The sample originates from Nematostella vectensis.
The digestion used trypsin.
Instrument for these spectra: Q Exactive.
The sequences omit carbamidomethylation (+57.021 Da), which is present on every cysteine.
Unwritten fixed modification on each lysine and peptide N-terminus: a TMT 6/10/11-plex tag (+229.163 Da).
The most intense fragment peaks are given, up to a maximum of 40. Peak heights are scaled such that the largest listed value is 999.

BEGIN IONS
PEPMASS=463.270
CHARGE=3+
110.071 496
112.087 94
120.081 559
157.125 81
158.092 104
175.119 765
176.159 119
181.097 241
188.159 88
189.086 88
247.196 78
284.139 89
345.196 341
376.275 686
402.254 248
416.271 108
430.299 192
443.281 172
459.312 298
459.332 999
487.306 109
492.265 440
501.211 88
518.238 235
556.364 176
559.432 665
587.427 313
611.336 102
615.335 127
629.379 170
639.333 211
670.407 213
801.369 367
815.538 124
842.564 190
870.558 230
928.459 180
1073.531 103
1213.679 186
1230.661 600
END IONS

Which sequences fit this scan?
KPWPMDR, 0.90

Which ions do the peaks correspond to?
y1: 175.119
a1: 559.432
y6: 801.369
b1: 587.427
y4: 518.238
b3: 870.558
a3: 842.564
b6: 1213.679
y1-NH3: 158.092
imm(R-NH3): 112.087
y4-NH3: 501.211

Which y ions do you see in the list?
y1, y4 and y6.

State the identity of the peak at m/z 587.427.
m/z 587.427 is b1: the first residue (K), charge 1+.

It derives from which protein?
Apple domain-containing protein (NEMVEDRAFT_v1g244226, A7SC13), residues 388 to 394.

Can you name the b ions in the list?
b1, b3 and b6.